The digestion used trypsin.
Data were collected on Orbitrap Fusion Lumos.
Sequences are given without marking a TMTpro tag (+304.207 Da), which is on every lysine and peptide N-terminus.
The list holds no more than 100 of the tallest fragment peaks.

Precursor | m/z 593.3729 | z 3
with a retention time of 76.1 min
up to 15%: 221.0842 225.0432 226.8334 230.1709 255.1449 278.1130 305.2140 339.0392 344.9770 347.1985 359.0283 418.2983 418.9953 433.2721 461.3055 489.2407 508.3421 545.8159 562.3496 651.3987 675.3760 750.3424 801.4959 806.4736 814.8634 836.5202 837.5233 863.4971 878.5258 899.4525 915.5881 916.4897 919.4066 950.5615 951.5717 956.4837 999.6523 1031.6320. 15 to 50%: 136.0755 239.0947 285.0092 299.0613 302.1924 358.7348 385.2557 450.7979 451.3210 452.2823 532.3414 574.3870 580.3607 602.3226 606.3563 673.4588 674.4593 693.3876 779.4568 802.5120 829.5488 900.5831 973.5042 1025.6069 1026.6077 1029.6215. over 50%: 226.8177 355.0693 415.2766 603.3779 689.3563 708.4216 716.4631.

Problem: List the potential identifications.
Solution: QVAILAVAGAEK
Reliability: 0.99
Alternatives: none in contention

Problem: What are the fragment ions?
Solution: whole tag (305.2140), b1 (433.2721), y1 (451.3210), b2 (532.3414), y2-H2O (562.3496), y2 (580.3607), b3 (603.3779), y3 (651.3987), y4 (708.4216), b4 (716.4631), y5 (779.4568), b5 (829.5488), y6 (878.5258), b6 (900.5831), b7 (999.6523)
Another precursor seems to contribute: FPGSLGNLSINAER (3+), giving y4 (489.2407), y5 (602.3226), b3 (606.3563), y6 (689.3563), b4 (693.3876), b5 (806.4736), b6 (863.4971), y8 (916.4897), y9 (973.5042)